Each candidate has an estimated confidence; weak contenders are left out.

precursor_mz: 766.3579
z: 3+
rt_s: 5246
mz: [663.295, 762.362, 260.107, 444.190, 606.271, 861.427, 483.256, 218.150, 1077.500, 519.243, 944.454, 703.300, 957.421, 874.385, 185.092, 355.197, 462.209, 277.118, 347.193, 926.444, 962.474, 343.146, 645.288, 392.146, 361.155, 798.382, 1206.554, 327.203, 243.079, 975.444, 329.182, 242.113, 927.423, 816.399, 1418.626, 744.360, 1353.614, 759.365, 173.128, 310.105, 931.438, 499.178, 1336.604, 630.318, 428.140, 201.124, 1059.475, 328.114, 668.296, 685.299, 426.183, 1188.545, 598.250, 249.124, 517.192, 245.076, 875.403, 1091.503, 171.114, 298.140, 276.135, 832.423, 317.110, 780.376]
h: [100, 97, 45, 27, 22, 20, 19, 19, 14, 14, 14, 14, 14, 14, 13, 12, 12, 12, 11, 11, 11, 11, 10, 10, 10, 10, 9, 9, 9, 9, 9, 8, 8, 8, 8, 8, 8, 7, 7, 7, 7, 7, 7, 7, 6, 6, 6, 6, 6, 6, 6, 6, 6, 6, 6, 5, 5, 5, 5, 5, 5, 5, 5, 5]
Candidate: MQTTPSGLQFEDTVVGSGDEAK (almost certain, 99%)
Molecular formula: C96H153N25O38S | Calculated mass: 2296.0529 Da | Cleavages seen: 16 of 21 | From protein: Peptidyl-prolyl cis-trans isomerase (fbp, Q1LQ78) | Taxon: Cupriavidus metallidurans | Measured neutral mass: 2296.052 Da | Order not fixed by the main ion series: M1-Q2, P5-G7, G18-D19, A21-K22
Peak labels: 218.150 y2; 347.193 y3; 519.243 y5; 606.271 y6; 663.295 y7; 762.362 y8; 861.427 y9; 962.474 y10; 1077.500 y11; 1206.554 y12; 1353.614 y13; 260.107 b2; 361.155 b3; 462.209 b4; 703.300 b7; 816.399 b8; 944.454 b9; 1091.503 b10; 201.124 y2-NH3; 329.182 y3-H2O; 645.288 y7-H2O; 744.360 y8-H2O; 1059.475 y11-H2O; 1188.545 y12-H2O; 1336.604 y13-NH3; 668.296 y13-H2O(2+); 243.079 b2-NH3; 343.146 b3-H2O; 444.190 b4-H2O; 685.299 b7-H2O; 798.382 b8-H2O; 926.444 b9-H2O; 927.423 b9-NH3; 1418.626 b13-H2O; 171.114 internal-GL; 185.092 internal-PS; 242.113 internal-PSG; 245.076 internal-ED; 249.124 internal-FE-CO; 276.135 internal-QF; 277.118 internal-FE; 317.110 internal-GSGD; 355.197 internal-PSGL; 392.146 internal-FED; 483.256 internal-PSGLQ

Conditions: The sample under study is from Cupriavidus metallidurans CH34. Conditions of this sample: medium: Tris-buffered mineral salt medium with sodium gluconate. Proteolysis: trypsin. The spectra come from Orbitrap Exploris 480, and fragmentation was by HCD.